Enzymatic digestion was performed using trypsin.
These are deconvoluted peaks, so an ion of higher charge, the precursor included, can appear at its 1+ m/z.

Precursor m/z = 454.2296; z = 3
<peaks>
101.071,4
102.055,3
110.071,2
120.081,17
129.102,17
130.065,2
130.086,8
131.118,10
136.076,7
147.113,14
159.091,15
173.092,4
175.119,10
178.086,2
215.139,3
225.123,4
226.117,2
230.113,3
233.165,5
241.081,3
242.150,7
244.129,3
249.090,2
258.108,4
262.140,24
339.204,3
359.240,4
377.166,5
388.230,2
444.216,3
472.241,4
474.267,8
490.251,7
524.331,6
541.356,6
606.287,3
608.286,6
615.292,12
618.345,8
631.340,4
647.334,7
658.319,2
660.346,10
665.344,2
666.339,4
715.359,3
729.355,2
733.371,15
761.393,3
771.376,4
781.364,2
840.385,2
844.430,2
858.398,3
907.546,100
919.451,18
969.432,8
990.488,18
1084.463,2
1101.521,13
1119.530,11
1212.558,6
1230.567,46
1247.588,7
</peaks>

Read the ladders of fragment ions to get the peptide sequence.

The neutral mass calculated from the precursor m/z 454.2296 and charge 3+ is 1359.667 Da.

y ions: C-terminus first, starting mass water plus a proton (19.018):
y1 147.113: +128.095 = K
y2 262.140: +115.027 = D
y3 377.166: +115.026 = D
y4 490.251: +113.085 = L/I
y5 618.345: +128.094 = K
y6 733.371: +115.026 = D
y7 919.451: +186.080 = W
y8 990.488: +71.037 = A
y9 1119.530: +129.042 = E
y10 1247.588: +128.058 = Q
Gap from the last y ion to MH+: 113.09 = L/I

Peptide: IQEAWDKLDDK | calculated mass: 1359.667 Da. The mass differences alone cannot distinguish L from I.

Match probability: 99%
Explained peaks:
101.071,immonium Q
102.055,immonium E
129.102,y1-18
130.086,y1-17
147.113,y1
159.091,immonium W
225.123,b2-17
230.113,internal QE-28
242.150,b2
244.129,y2-18
258.108,internal QE
262.140,y2
377.166,y3
472.241,y4-18
490.251,y4
615.292,y10-18^2+
618.345,y5
715.359,y6-18
733.371,y6
919.451,y7
990.488,y8
1101.521,y9-18
1119.530,y9
1230.567,y10-17
1247.588,y10